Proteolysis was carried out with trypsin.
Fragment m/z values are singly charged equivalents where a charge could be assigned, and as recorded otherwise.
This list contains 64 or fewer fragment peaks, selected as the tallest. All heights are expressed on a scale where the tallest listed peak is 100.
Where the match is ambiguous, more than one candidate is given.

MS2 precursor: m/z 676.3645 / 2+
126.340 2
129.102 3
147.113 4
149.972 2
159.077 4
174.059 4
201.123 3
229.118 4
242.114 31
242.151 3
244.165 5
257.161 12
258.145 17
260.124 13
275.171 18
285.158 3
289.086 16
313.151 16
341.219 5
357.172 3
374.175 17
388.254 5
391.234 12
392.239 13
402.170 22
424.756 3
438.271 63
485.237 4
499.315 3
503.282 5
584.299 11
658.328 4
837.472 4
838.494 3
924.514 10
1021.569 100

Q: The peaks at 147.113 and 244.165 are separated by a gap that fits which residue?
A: The residue mass of proline (P) is 97.053, which matches the gap of 97.052.

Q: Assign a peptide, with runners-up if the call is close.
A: SATAPSSVNVPPPK, secure

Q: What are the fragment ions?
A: 1021.569 y10; 438.271 y4; 242.114 b3-H2O; 313.151 b4-H2O; 260.124 b3; 391.234 internal VPPP; 924.514 y9; 341.219 y3; 244.165 y2; 485.237 internal PSSVN; 147.113 y1; 159.077 b2; 129.102 y1-H2O

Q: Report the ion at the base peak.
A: The peak at m/z 1021.569 is y10: the last 10 residues (PSSVNVPPPK), charge 1+.

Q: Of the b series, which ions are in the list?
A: b2 and b3.

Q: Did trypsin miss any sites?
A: No missed sites.

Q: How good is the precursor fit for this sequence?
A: Using the theoretical m/z of 676.3644, one obtains an error of +0.1 ppm.